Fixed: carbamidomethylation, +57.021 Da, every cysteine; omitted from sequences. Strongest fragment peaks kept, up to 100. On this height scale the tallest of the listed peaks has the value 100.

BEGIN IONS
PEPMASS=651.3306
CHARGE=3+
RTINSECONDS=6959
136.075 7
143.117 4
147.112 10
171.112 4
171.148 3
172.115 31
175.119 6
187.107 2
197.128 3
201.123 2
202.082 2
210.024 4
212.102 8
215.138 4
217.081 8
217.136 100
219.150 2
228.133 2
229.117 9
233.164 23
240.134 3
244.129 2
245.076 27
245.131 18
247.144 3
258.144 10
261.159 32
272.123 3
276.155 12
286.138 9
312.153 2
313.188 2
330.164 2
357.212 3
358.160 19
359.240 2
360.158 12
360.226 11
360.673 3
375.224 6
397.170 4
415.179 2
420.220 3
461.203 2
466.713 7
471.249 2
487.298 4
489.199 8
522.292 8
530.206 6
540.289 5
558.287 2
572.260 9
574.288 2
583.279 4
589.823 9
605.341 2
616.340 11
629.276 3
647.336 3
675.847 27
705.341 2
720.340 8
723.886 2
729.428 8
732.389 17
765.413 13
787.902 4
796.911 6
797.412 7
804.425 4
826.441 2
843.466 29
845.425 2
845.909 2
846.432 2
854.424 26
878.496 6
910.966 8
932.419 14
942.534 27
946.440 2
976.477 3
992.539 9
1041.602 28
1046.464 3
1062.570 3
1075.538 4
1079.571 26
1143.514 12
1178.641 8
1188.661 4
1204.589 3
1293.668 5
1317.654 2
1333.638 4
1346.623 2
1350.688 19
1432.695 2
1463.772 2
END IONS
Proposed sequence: MLDEIGDVSNIDKFVEK [very high]
Modifications: none | Chemical formula: C85H138N20O30S | Cleavages seen: 15 of 16 | Protein's organism: Pseudomonas aeruginosa | Neutral mass: 1950.970 Da | Order not shown by the fragments: D12-K13
Fragment matches: 217.136 [a2]; 245.076 [internal DE]; 675.847 [y12++]; 1079.571 [y9]; 854.424 [y15++]; 1350.688 [y12]; 358.160 [internal LDE]; 245.131 [b2]; 732.389 [y13++]; 765.413 [y6]; 276.155 [y2]; 360.158 [b3]; 258.144 [y2-H2O]; 147.112 [y1]; 589.823 [y10++]; 992.539 [y8]; 229.117 [internal LD]; 286.138 [internal IGD]; 522.292 [y4]; 1178.641 [y10]; 489.199 [b4]; 910.966 [y16++]; 217.081 [internal DE-CO]; 797.412 [y14++ isotope]; 878.496 [y7]; 796.911 [y14++]; 375.224 [y3]; 540.289 [y9++]; 1293.668 [y11]; 787.902 [y14-H2O++]; 647.336 [y11++]; 247.144 [internal FV]; 357.212 [y3-H2O]; 272.123 [internal GDV]; 187.107 [internal VS]; 244.129 [internal DK]; 415.179 [internal DEIG]; 845.909 [y15-NH3++]; 228.133 [internal NI]; 219.150 [internal FV-CO]; 461.203 [a4]; 201.123 [internal LD-CO]; 202.082 [internal SN]; 1463.772 [y13]; 845.425 [y15-H2O++]
Probably mixed in: LGLTNSHFMDATGLPNPDHYSSAR, charge 4, m/z 651.06; its peaks: 171.112 [b2]; 175.119 [y1]; 420.220 [y4]; 583.279 [y5]; 720.340 [y6]; 932.419 [y8]; 1046.464 [y9]; 1143.514 [y10]

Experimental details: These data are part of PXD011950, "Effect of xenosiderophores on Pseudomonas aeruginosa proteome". The sample was sourced from Pseudomonas aeruginosa PAO1. Conditions of this sample: strain: PAO1; material: cell lysate; medium: iron-starvation medium. The enzyme used for digestion was trypsin. Instrument of acquisition: Q Exactive.